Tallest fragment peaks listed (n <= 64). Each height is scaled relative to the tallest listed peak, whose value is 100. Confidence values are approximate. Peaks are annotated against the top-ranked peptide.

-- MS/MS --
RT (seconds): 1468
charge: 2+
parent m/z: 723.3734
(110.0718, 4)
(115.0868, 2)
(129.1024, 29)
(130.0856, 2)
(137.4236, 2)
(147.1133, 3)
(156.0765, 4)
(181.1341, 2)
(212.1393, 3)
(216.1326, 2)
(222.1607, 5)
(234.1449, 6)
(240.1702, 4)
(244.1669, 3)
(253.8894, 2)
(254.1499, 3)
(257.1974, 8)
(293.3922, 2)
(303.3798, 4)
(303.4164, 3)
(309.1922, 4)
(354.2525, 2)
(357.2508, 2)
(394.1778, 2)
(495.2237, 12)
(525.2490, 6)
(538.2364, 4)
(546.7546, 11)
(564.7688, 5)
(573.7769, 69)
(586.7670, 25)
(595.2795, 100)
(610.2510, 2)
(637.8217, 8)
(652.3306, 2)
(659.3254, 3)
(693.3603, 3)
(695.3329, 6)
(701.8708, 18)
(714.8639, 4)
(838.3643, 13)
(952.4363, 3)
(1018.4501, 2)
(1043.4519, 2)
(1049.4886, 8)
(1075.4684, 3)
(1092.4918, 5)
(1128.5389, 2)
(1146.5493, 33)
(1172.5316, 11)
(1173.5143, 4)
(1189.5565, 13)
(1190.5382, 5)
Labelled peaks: 147.11 = y1 +K; 234.14 = y2 +S; 394.18 = y3 +C[+57.0215]; 495.22 = y4 +T; 610.25 = y5 +D; 838.36 = y7 +VE; 1092.49 = y9 +PR[+0.9840]; 546.75 = y9(2+); 1189.56 = y10 +P; 595.28 = y10(2+); 659.33 = y11(2+) +K; 257.20 = b2 +KK; 354.25 = b3 +P; 129.10 = y1-H2O; 130.09 = y1-NH3; 216.13 = y2-H2O; 1075.47 = y9-NH3; 538.24 = y9-NH3(2+); 1172.53 = y10-NH3; 586.77 = y10-NH3(2+); 240.17 = b2-NH3; 714.86 = parent-NH3(2+); 695.33 = int. PPR[+0.9840]VED
Sequence: KKPPR[+0.9840]VEDTC[+57.0215]SK
Reliability: 85%
Other possibilities: -
Elemental formula: C60H104N18O21S
Monoisotopic mass: 1444.7344 Da
Precursor error: -1.5 ppm
Share of listed intensity explained: 56%
Backbone bonds with an ion: 9 of 11
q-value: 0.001
Measured neutral mass: 1444.732 Da
Order taken from the database: P4-R5, V6-E7

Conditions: The proteins had been digested by trypsin. The measurements used Q Exactive as the mass spectrometer and HCD for fragmentation.